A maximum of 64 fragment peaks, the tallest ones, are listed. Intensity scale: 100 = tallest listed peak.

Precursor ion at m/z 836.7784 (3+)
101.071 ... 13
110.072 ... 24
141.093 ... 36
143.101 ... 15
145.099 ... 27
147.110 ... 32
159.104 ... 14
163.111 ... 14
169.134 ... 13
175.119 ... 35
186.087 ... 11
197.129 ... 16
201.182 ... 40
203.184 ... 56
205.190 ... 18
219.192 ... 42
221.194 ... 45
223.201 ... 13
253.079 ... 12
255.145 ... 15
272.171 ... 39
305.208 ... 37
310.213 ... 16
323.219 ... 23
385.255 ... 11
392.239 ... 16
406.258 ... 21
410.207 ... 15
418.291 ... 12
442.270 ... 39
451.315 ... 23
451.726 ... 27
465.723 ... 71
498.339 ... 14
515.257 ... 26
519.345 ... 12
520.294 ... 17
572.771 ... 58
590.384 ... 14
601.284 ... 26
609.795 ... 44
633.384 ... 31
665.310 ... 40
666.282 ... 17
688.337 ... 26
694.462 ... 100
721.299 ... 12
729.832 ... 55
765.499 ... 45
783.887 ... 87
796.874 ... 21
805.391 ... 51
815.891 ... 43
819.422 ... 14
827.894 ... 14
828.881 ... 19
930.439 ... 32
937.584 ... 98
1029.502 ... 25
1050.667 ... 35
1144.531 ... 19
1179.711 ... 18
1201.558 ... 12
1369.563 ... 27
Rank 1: [+304.2054]-HMDGGQVDGQEITAAPVLIPR
Est. probability: 99%
Modified residues: an iTRAQ 8-plex tag on the N-terminus; Molecular formula: C101[13C]7H178N31[15N]O34S; Precursor error: +1.0 ppm; Protein: Putative RNA-binding protein with serine-rich domain 1-B (C7M84_014328, A0A423U9N8); Location: 213-233; Protein's organism: Penaeus vannamei; Order not shown by the fragments: M2-D3, G4-Q6, T13-A14, P16-V17
Assigned peaks: 694.462: y6, 937.584: y9, 465.723: b6^2+, 572.771: b8^2+, 729.832: b11^2+, 765.499: y7, 665.310: b10^2+, 272.171: y2, 442.270: b1, 1050.667: y10, 175.119: y1, 930.439: b6, 688.337: b3, 515.257: b7^2+, 601.284: b9^2+, 1029.502: b7, 110.072: immonium H, 1144.531: b8, 1179.711: y11, 310.213: internal-PVL, 197.129: internal-PV, 255.145: y2-17, 498.339: y4, 827.894: b13-18^2+, 101.071: immonium Q, 169.134: internal-PV-28, 1201.558: b9, 385.255: y3, 186.087: internal-GQ

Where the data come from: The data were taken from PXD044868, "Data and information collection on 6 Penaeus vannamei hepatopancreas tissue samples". The sample was obtained from Penaeus vannamei. Experimental condition: material: hepatopancreas; treatment: white spot syndrome virus infection; time: 12 h post infection. Protein cleavage by trypsin. Instrument of acquisition: Q Exactive HF.